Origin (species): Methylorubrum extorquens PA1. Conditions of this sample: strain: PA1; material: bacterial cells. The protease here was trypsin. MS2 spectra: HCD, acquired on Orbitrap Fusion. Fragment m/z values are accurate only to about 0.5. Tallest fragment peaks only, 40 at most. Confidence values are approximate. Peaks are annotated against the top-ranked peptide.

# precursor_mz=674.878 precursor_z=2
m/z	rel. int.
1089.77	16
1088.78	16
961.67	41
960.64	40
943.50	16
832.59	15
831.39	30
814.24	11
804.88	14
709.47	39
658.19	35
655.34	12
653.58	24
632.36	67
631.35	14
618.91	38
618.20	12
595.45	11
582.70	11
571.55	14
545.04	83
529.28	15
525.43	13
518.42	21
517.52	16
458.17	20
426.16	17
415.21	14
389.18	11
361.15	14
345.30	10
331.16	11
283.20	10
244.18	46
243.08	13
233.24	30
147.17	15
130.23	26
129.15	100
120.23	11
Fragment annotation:
- 147.17: y1 +K
- 631.35: y6
- 831.39: y8 +AE
- 960.64: y9 +E
- 1088.78: y10 +K
- 545.04: y10^2
- 389.18: b3 +LFK
- 518.42: b4 +E
- 129.15: y1-18
- 943.50: y9-17
- 571.55: b5-18
- 233.24: a2
- 361.15: y3 or a3
- 120.23: Imm-F
Candidate peptides:
#1 LFKEAEGNVTLK - high
Theoretical neutral mass: 1347.7398 Da
Cleavages seen: 5 of 11
Protein's organism: Methylorubrum extorquens
Stretches of unproven order: L1-F2, A5-E6, G7-L11